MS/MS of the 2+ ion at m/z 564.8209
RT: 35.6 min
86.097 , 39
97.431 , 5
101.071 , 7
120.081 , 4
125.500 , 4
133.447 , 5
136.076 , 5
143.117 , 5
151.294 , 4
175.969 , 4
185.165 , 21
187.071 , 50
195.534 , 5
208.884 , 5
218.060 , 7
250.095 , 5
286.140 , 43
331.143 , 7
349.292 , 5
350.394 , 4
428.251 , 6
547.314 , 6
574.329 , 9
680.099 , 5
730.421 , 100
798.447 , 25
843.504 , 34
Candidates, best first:
#1 GEVIGVNTAIR, high
Mods: none
Calculated mass: 1127.6299 Da
Explained intensity: 65%
Backbone bonds with an ion: 4 of 10
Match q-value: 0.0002
From protein: Putative serine protease HhoB (hhoB, P73940)
Protein positions: 267-277
Taxon: Synechocystis sp.
Observed mass: 1127.627 Da
Order not shown by the fragments: G1-E2, G5-V6, N7-R11
Labelled peaks:
86.097 , 39 L/I immonium
97.431 , 5 ?
101.071 , 7 ?
120.081 , 4 ?
125.500 , 4 ?
133.447 , 5 ?
136.076 , 5 ?
143.117 , 5 ?
151.294 , 4 ?
175.969 , 4 ?
185.165 , 21 ?
187.071 , 50 b2
195.534 , 5 ?
208.884 , 5 ?
218.060 , 7 ?
250.095 , 5 ?
286.140 , 43 b3
331.143 , 7 ?
349.292 , 5 ?
350.394 , 4 ?
428.251 , 6 ?
547.314 , 6 ?
574.329 , 9 y5
680.099 , 5 ?
730.421 , 100 y7
798.447 , 25 ?
843.504 , 34 y8

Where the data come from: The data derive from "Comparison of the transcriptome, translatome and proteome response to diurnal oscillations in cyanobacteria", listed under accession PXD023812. Sample species: Synechocystis sp. PCC 6803 substr. GT-I. Protease for the digest: trypsin. Spectra were recorded on Q Exactive HF using HCD fragmentation.